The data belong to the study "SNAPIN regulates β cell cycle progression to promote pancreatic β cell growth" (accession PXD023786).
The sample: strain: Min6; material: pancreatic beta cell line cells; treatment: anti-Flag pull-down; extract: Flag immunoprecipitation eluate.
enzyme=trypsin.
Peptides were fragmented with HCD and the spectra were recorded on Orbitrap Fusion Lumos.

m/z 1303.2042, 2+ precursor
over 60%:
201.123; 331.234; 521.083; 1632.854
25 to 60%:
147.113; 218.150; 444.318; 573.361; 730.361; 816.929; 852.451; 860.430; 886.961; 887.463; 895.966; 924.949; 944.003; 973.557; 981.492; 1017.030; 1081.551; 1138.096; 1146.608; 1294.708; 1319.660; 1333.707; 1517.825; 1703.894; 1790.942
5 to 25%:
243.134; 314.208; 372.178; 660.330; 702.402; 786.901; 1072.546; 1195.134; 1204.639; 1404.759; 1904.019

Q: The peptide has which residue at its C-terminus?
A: K, that is, lysine.

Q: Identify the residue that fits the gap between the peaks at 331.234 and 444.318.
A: The interval measures 113.084 and matches leucine or isoleucine (L/I), residue mass 113.084.

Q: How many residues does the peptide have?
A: Its length is 25 residues.

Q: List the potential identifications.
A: SLLPSAGPRPEVEALDASLEELLAK
How sure: 99%

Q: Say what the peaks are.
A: y(1) = 147.113, b(2) = 201.123, y(2) = 218.150, internal LE = 243.134, b(3) = 314.208, y(3) = 331.234, internal LEE = 372.178, y(4) = 444.318, y(5) = 573.361, y(6) = 702.402, b(16)^2 = 816.929, b(17)^2 = 852.451, b(18)-H2O^2 = 886.961, b(18)-H2O^2 13C = 887.463, b(18)^2 = 895.966, b(19)-NH3^2 = 944.003, y(9) = 973.557, b(20)^2 = 1017.030, b(21)-H2O^2 = 1072.546, b(21)^2 = 1081.551, b(22)^2 = 1138.096, y(22)^2 = 1146.608, b(13) = 1333.707, b(14) = 1404.759, b(15) = 1517.825, b(16) = 1632.854, b(17) = 1703.894, b(18) = 1790.942, b(19) = 1904.019

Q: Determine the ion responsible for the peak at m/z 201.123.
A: The annotation at m/z 201.123 is b(2), which stands for the first 2 residues (SL), charge 1+.

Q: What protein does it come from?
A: Biogenesis of lysosome-related organelles complex 1 subunit 4 (Bloc1s4, Q8VED2), residues 70 to 94.